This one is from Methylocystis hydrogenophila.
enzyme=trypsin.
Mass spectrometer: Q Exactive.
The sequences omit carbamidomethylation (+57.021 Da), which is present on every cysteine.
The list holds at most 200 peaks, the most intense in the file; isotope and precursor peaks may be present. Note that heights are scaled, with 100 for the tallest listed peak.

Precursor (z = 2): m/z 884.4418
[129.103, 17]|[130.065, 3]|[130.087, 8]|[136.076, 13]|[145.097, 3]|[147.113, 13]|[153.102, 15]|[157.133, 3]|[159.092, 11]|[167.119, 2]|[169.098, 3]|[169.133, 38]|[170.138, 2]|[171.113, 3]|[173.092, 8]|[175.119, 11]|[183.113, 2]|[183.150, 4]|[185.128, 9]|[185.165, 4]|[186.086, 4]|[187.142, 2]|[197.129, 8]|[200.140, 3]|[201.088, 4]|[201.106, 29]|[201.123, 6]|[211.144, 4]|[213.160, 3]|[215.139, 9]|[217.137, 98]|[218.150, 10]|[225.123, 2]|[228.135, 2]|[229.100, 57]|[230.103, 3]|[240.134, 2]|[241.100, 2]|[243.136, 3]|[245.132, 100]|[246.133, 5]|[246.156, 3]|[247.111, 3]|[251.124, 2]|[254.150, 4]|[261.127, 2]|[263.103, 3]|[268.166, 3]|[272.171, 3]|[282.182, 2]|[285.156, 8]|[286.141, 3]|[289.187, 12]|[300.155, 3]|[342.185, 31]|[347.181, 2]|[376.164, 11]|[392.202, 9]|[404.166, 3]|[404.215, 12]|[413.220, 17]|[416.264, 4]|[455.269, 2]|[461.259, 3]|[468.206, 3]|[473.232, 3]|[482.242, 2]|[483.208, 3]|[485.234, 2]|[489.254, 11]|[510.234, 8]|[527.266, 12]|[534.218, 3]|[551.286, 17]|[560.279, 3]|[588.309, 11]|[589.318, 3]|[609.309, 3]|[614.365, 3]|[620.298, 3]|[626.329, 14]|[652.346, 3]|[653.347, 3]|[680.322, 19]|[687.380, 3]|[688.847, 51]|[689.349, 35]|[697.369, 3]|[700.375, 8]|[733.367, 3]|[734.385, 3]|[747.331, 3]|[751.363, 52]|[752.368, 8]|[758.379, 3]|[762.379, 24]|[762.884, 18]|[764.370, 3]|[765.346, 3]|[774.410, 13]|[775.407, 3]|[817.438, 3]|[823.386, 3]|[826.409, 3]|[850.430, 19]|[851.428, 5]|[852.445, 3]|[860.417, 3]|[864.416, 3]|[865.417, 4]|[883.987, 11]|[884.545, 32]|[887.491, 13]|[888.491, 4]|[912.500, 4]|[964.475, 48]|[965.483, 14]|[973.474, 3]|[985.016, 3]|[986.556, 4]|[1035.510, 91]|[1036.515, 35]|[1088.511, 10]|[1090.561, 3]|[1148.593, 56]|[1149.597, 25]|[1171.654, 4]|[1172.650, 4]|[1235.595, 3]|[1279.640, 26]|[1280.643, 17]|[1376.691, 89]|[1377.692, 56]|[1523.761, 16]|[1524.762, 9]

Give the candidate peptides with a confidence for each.
IMFPMIANVAEFDAAK, 0.99

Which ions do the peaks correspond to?
129.103 [y1-H2O]; 130.087 [y1-NH3]; 147.113 [y1]; 157.133 [internal IA-CO]; 171.113 [internal VA]; 173.092 [internal AE-CO]; 185.128 [internal IA]; 186.086 [internal AN]; 200.140 [y2-H2O]; 201.088 [internal AE]; 201.106 [internal PM-CO]; 201.123 [y2-NH3]; 217.137 [a2]; 218.150 [y2]; 229.100 [internal PM]; 230.103 [internal PM iso1]; 245.132 [b2]; 246.133 [b2 iso1]; 263.103 [internal FD]; 285.156 [internal ANV]; 289.187 [y3]; 300.155 [internal VAE]; 342.185 [internal PMI]; 392.202 [b3]; 404.215 [y4]; 413.220 [internal PMIA]; 461.259 [a4]; 489.254 [b4]; 527.266 [internal PMIAN]; 551.286 [y5]; 620.298 [b5]; 626.329 [internal PMIANV]; 680.322 [y6]; 688.847 [y13++]; 689.349 [y13++ iso1]; 751.363 [y7]; 752.368 [y7 iso1]; 762.379 [y14++]; 762.884 [y14++ iso1]; 850.430 [y8]; 851.428 [y8 iso1]; 964.475 [y9]; 965.483 [y9 iso1]; 1035.510 [y10]; 1036.515 [y10 iso1]; 1148.593 [y11]; 1149.597 [y11 iso1]; 1279.640 [y12]; 1280.643 [y12 iso1]; 1376.691 [y13]; 1377.692 [y13 iso1]; 1523.761 [y14]; 1524.762 [y14 iso1]

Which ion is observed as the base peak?
The m/z 245.132 peak is b2, meaning the first 2 residues (IM), charge 1+.

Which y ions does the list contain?
y1, y2, y3, y4, y5, y6, y7, y8, y9, y10, y11, y12, y13 and y14.

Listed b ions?
b2, b3, b4 and b5.